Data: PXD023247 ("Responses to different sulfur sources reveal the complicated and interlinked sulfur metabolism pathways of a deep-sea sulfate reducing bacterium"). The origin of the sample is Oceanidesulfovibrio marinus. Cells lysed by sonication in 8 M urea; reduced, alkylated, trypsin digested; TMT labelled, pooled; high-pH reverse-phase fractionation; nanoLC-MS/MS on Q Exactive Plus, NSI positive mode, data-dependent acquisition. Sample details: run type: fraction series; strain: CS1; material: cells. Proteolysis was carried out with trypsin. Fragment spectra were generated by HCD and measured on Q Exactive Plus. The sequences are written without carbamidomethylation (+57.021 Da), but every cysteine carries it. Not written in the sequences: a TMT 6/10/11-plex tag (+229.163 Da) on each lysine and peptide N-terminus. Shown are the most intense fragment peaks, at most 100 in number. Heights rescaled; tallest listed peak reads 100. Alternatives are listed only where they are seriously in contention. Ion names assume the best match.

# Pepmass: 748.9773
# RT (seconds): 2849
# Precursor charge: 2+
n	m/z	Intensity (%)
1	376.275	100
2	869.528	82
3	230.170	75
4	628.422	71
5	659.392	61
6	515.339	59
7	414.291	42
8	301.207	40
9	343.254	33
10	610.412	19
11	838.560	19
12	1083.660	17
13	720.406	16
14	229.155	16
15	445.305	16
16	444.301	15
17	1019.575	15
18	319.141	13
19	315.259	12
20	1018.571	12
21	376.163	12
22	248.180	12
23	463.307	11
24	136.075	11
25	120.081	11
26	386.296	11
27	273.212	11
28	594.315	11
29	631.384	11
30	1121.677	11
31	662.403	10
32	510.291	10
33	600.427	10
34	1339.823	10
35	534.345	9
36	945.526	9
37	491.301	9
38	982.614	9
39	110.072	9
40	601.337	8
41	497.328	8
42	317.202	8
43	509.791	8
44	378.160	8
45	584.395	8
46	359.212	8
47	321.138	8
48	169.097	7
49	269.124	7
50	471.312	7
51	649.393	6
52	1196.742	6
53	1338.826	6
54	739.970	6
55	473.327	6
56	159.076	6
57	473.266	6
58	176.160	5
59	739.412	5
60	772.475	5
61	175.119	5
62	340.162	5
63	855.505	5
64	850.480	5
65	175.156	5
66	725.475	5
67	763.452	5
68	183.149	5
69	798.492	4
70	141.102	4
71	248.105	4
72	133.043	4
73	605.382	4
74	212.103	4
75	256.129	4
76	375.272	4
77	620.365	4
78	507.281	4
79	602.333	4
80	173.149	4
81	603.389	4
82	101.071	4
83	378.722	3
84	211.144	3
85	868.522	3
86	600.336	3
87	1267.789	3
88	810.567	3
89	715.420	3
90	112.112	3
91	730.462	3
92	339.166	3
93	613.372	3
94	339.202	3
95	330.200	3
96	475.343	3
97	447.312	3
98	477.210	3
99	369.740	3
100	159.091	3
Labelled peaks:
* 376.275 = y1 +K
* 491.301 = y2 +D
* 659.392 = y4 +PA
* 772.475 = y5 +L
* 869.528 = y6 +P
* 982.614 = y7 +L
* 1083.660 = y8 +T
* 1196.742 = y9 +I
* 301.207 = b1 +A
* 414.291 = b2 +I
* 515.339 = b3 +T
* 628.422 = b4 +L
* 725.475 = b5 +P
* 838.560 = b6 +L
* 1121.677 = b9 +PAD
* 497.328 = b3-H2O
* 610.412 = b4-H2O
* 273.212 = a1
* 386.296 = a2
* 600.427 = a4
* 810.567 = a6
* 739.970 = precursor-H2O++
* 141.102 = int PA-CO
* 169.097 = int PA
* 183.149 = int LP-CO
* 211.144 = int LP
* 230.170 = cleaved tag
Interpretation: AITLPLPADK (confidence 0.99)
Modifications: only the fixed ones
Precursor error: +1.4 ppm
Intensity explained: 57%
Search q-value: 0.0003
Protein: Probable glycine dehydrogenase (decarboxylating) subunit 1 (gcvPA, A0A6P1ZF21)
Position in protein: 383-392
Observed mass: 1495.940 Da
Residues whose order the peaks leave open: P7-A8